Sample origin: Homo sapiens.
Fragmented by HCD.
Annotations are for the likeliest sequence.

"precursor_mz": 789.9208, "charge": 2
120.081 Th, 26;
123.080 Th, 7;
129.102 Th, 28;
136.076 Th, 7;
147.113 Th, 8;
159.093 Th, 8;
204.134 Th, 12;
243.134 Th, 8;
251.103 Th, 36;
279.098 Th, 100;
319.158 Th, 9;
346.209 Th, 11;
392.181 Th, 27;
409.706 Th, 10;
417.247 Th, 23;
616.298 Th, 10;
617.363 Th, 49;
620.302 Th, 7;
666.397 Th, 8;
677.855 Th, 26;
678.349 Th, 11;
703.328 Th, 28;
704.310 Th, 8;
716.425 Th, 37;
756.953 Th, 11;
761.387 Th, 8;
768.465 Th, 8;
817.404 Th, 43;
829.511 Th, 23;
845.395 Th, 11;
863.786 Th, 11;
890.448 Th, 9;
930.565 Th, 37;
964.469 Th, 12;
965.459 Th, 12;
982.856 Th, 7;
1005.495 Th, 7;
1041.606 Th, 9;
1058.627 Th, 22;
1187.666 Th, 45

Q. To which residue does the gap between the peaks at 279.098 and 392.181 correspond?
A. Delta = 113.083; match: leucine or isoleucine (L/I) (residue mass 113.084).

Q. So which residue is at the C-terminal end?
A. It is lysine (K).

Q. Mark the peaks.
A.
mz,ion
147.113,y1
204.134,y2
346.209,y4
417.247,y5
617.363,y7
716.425,y8
829.511,y9
930.565,y10
1058.627,y11
1187.666,y12
279.098,b2
392.181,b3
129.102,y1-H2O
1041.606,y11-NH3
251.103,a2
243.134,int IE
136.076,imm Y

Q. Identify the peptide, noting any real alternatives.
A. DYIEQTLVTVAAAGK, probability 0.99

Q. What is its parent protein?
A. Transcriptional repressor protein YY1 (YY1, P25490), residues 144 to 158.

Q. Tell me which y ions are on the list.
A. y1, y2, y4, y5, y7, y8, y9, y10, y11 and y12.